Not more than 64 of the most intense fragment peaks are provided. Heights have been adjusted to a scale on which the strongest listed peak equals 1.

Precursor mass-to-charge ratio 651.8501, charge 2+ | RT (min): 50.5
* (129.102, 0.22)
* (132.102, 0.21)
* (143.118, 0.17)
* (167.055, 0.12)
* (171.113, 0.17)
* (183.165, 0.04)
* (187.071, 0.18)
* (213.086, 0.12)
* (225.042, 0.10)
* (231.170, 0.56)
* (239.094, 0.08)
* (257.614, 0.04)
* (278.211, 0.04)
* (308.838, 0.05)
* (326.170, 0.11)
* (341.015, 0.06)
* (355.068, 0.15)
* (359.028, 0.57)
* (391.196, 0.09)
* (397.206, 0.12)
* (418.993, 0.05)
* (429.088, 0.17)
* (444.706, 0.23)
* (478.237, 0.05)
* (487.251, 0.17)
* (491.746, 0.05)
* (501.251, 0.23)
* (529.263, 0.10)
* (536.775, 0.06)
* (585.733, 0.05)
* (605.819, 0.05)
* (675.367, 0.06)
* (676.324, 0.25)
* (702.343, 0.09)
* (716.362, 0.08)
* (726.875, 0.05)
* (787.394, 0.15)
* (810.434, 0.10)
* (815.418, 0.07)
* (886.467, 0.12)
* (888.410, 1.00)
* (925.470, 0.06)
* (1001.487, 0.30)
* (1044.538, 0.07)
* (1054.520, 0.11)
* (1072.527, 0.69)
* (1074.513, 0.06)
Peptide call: GEVKDFPDLAVL
Match probability: 99%
Modified residues: none
Monoisotopic mass: 1301.6867 Da
Bond coverage: 7 of 11
Source protein: ADP-ribosylation factor-binding protein GGA2 (GGA2, Q9UJY4)
Species: Homo sapiens
Neutral mass: 1301.686 Da
Residues whose order the peaks leave open: G1-E2, V3-D5, P7-D8
Peak labels:
* (129.102, 0.22) unassigned
* (132.102, 0.21) y1+
* (143.118, 0.17) int. AV-CO
* (167.055, 0.12) unassigned
* (171.113, 0.17) int. AV
* (183.165, 0.04) unassigned
* (187.071, 0.18) b2+
* (213.086, 0.12) int. PD
* (225.042, 0.10) unassigned
* (231.170, 0.56) y2+
* (239.094, 0.08) unassigned
* (257.614, 0.04) unassigned
* (278.211, 0.04) unassigned
* (308.838, 0.05) unassigned
* (326.170, 0.11) int. PDL
* (341.015, 0.06) unassigned
* (355.068, 0.15) unassigned
* (359.028, 0.57) unassigned
* (391.196, 0.09) int. KDF
* (397.206, 0.12) b4-NH3+
* (418.993, 0.05) unassigned
* (429.088, 0.17) unassigned
* (444.706, 0.23) b8++
* (478.237, 0.05) unassigned
* (487.251, 0.17) unassigned
* (491.746, 0.05) unassigned
* (501.251, 0.23) b9++
* (529.263, 0.10) b5+
* (536.775, 0.06) b10++
* (585.733, 0.05) unassigned
* (605.819, 0.05) unassigned
* (675.367, 0.06) unassigned
* (676.324, 0.25) b6+
* (702.343, 0.09) unassigned
* (716.362, 0.08) unassigned
* (726.875, 0.05) unassigned
* (787.394, 0.15) unassigned
* (810.434, 0.10) unassigned
* (815.418, 0.07) unassigned
* (886.467, 0.12) unassigned
* (888.410, 1.00) b8+
* (925.470, 0.06) unassigned
* (1001.487, 0.30) b9+
* (1044.538, 0.07) a10+
* (1054.520, 0.11) b10-H2O+
* (1072.527, 0.69) b10+
* (1074.513, 0.06) unassigned

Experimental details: The sample was taken from Homo sapiens. Sample conditions: material: kidney tumour tissue; clinical group: renal cell carcinoma; extract: HLA class I immunopeptides (W6/32 immunoprecipitation); fraction: 8. No enzymatic digestion preceded the measurement of these peptides. Recorded on Q Exactive HF.